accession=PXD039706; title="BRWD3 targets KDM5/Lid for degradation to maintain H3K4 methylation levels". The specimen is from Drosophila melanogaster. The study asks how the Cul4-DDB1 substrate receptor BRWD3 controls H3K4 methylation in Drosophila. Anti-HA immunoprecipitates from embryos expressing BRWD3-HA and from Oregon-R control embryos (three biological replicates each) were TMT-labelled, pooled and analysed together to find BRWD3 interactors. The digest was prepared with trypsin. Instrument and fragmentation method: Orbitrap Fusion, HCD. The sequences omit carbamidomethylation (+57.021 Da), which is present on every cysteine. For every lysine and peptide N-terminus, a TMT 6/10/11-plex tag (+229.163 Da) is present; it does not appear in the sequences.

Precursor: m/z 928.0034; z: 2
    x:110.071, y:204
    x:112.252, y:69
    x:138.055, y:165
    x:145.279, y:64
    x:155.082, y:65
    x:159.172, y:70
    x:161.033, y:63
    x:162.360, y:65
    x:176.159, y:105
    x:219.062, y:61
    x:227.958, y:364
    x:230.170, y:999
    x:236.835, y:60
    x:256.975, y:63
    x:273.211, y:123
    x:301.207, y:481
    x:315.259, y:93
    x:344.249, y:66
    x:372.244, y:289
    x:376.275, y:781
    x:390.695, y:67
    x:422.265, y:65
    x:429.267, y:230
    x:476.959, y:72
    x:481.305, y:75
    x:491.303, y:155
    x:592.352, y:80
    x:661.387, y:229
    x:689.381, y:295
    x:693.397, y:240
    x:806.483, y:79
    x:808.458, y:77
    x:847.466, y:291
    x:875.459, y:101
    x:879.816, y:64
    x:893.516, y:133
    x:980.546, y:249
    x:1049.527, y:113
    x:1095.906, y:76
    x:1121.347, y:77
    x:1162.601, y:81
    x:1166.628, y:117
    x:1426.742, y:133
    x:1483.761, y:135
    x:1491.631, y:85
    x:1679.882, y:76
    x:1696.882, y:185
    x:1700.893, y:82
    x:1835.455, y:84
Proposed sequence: AAGPYWSSLTTDK
Confidence: confident, 99%
Molecular formula: C79[13C]8H133N17[15N]2O25 | Theoretical neutral mass: 1853.9929 Da | Mass error: -0.4 ppm | Intensity explained: 68% | Bond coverage: 11 of 12 | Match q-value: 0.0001 | Protein: Cytosolic Prostaglandin E synthase (cPges, Q9VH95) | Organism: Drosophila melanogaster | Observed mass: 1853.992 Da
Peak labels: 155.082 -> internal-GP; 230.170 -> whole tag; 273.211 -> a1; 301.207 -> b1; 344.249 -> a2; 372.244 -> b2; 376.275 -> y1; 429.267 -> b3; 491.303 -> y2; 592.352 -> y3; 661.387 -> a5; 689.381 -> b5; 693.397 -> y4; 806.483 -> y5; 847.466 -> a6; 875.459 -> b6; 893.516 -> y6; 980.546 -> y7; 1049.527 -> b8; 1162.601 -> b9; 1166.628 -> y8; 1426.742 -> y10; 1483.761 -> y11